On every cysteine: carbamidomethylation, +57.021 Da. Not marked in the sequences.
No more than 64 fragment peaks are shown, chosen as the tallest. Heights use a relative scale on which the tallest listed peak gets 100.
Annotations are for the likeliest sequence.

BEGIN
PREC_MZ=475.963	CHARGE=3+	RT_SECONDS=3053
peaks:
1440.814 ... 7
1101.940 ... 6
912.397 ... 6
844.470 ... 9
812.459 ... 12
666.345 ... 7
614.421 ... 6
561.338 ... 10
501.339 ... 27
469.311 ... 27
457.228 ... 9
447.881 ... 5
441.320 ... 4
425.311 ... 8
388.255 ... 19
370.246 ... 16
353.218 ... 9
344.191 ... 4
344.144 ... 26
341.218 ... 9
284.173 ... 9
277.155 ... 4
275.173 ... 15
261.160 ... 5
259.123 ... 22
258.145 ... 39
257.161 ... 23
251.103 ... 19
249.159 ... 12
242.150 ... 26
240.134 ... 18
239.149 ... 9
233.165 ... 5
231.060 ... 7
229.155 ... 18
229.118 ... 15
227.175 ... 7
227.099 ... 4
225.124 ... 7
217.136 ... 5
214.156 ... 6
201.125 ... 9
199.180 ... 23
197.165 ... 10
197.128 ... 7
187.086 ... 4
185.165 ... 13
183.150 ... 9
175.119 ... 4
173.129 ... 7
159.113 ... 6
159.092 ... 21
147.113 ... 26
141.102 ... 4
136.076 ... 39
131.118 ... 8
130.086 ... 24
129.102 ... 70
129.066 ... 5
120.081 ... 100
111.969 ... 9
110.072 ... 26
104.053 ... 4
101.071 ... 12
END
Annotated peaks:
147.113	y1 +K
275.173	y2 +Q
388.255	y3 +L
501.339	y4 +L
614.421	y5 +L
844.470	y7 +DD
257.161	b2 +KQ
370.246	b3 +L
469.311	b4 +V
812.459	b7 +IDD
129.102	y1-H2O
130.086	y1-NH3
258.145	y2-NH3
239.149	b2-H2O
240.134	b2-NH3
353.218	b3-NH3
441.320	a4
341.218	internal-QLV
344.144	internal-IDD
457.228	internal-IDDL
101.071	Q immonium
Candidate peptides:
1. KQLVIDDLLLQK	99%
Calculated monoisotopic mass: 1424.8603 Da; Cleavages seen: 9 of 11; From protein: Lipoprotein (TPE_0800, S6A368); Stretches of unproven order: K1-Q2

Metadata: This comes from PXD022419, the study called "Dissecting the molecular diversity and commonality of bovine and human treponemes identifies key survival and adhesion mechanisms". Sample details: organism: Treponema pedis; material: cell pellet. Peptides were produced with trypsin as the protease. Instrument for these spectra: Q Exactive.